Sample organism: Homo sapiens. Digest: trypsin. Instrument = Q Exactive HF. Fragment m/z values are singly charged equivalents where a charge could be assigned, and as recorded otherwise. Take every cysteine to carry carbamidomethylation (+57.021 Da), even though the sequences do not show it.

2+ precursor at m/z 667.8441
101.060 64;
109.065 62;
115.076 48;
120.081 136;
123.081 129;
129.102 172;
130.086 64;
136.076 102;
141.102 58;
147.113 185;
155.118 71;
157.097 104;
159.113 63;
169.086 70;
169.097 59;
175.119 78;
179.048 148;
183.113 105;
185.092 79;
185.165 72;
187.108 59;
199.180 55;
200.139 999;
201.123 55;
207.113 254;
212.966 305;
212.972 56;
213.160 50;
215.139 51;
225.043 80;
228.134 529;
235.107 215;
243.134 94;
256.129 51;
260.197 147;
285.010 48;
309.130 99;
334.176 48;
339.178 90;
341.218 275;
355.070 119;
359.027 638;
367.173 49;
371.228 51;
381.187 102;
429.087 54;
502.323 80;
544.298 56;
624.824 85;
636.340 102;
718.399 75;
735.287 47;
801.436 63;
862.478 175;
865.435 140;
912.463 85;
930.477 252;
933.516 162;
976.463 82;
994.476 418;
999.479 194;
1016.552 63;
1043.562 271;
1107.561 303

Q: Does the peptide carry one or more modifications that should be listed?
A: Yes, modified as follows: oxidation on M5.

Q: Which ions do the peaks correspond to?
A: a2 at 200.139, b2 at 228.134, y8 at 994.476, y9 at 1107.561, b3 at 341.218, y9-64 at 1043.562, y8-64 at 930.477, y1 at 147.113, y1-18 at 129.102, y2 at 260.197, y7 at 865.435, y8-18 at 976.463, y4 at 502.323, y6 at 718.399, y1-17 at 130.086, y7-64 at 801.436, y3-18 at 371.228

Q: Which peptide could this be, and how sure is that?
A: NLIEM[Oxidation]SELEIK
Assignment confidence: confident